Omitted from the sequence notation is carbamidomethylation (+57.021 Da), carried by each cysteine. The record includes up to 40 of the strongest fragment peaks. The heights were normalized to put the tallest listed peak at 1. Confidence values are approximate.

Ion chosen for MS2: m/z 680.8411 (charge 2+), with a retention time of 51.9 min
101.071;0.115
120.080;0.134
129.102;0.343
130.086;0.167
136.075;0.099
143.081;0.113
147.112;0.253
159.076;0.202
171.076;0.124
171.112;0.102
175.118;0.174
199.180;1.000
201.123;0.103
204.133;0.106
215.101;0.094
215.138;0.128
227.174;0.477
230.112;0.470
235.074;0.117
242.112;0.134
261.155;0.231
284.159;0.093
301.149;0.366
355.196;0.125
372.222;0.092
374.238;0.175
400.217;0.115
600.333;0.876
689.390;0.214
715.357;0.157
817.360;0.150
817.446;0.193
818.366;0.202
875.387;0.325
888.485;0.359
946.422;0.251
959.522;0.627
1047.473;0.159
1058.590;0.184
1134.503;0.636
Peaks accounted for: 147.11 -> y1; 204.13 -> y2; 261.16 -> y3; 374.24 -> y4; 600.33 -> y6; 715.36 -> y7; 875.39 -> y8; 946.42 -> y9; 1047.47 -> y10; 1134.50 -> y11; 227.17 -> b2; 129.10 -> y1-H2O; 130.09 -> y1-NH3; 199.18 -> a2; 171.11 -> internal-LG; 201.12 -> internal-LS
Best candidate: ILSTACDPELGGK (confident, 99%)
Chemical formula: C57H97N15O21S
Intensity explained: 54%
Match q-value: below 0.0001
Source protein: Heat shock protein 4b (HSPA4, A0A671WZR4)
Location: 222-234
Observed mass: 1359.668 Da
Residues whose order the peaks leave open: P8-E9
Probably co-isolated: TGAAVAAQSSILNR (2+, m/z 679.87): 159.08 -> b2; 175.12 -> y1; 230.11 -> b3; 301.15 -> b4; 400.22 -> b5; 689.39 -> y6; 817.45 -> y7; 888.49 -> y8; 959.52 -> y9; 1058.59 -> y10

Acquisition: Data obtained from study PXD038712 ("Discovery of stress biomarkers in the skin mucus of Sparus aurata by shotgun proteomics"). Species: Sparus aurata. Sample conditions: material: skin mucus; treatment: repeated net-handling. Digestion: trypsin. The data come from Q Exactive.